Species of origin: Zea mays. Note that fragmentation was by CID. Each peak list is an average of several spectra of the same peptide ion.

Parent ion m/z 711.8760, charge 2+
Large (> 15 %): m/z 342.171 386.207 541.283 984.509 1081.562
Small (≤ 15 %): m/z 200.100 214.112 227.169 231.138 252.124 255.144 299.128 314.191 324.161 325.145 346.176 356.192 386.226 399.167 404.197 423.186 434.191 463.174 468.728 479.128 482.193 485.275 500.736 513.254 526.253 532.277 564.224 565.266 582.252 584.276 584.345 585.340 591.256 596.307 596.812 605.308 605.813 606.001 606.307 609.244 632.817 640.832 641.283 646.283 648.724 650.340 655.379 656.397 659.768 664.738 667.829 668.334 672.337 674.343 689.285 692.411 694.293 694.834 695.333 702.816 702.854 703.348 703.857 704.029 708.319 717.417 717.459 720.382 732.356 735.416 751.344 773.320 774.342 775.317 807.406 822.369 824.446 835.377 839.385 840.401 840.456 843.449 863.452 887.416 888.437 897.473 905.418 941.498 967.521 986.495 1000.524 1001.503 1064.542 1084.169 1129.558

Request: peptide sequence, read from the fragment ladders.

The precursor has m/z 711.8760 and charge 2+, which gives a neutral mass of 1421.737 Da.

The y ladder begins at 19.018 (water plus a proton) and is read from the C-terminus:
y 386.207: +367.189 = an unresolved gap
y 485.275: +99.068 = V
y 584.345: +99.070 = V
y 655.379: +71.034 = A
y 840.456: +185.077 = a gap that could be A + N, or G + Q
y 897.473: +57.017 = G
y 984.509: +87.036 = S
y 1081.562: +97.053 = P
Going from the last y ion to the whole peptide (MH+): 341.18 = an unresolved gap

In the b series, reading runs from the N-terminus and begins at a proton (1.007):
b 214.112: +213.105 = a gap that could be G + R, or N + V
b 342.171: +128.059 = Q
b 526.253: +184.082 = a gap that could be P + S
b 839.385: +313.132 = an unresolved gap

Result: [213.105 Da]QPSG[185.077 Da]AVV[367.189 Da], incomplete where a mass is shown.

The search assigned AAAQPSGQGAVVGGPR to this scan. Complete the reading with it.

- AAA: calculated 213.111, observed 213.105
- QG: calculated 185.080, observed 185.077
- GGPR: calculated 367.197, observed 367.189
The whole peptide comes to 1421.738 Da, against 1421.737 measured.

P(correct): 99%
Marked peaks:
200.100: int AQ
214.112: b3
255.144: y2-NH3
324.161: b4-H2O
325.145: b4-NH3
342.171: b4
356.192: int QGAV
386.207: y4
485.275: y5
526.253: b6
532.277: y12-H2O^2
541.283: y12^2
565.266: b7-H2O
584.345: y6
585.340: y6 13C
596.307: y13-H2O^2
596.812: y13-H2O^2 13C
605.308: y13^2
605.813: y13^2 13C
606.307: y13^2 13C2
640.832: y14^2
655.379: y7
667.829: y15-NH3^2
668.334: y15-NH3^2 13C
694.293: b8-NH3
702.854: precursor-H2O^2
703.348: precursor-NH3^2
703.857: precursor-NH3^2 13C
822.369: b10-NH3
839.385: b10
840.401: b10 13C
840.456: y9
897.473: y10
984.509: y11
1064.542: y12-NH3
1081.562: y12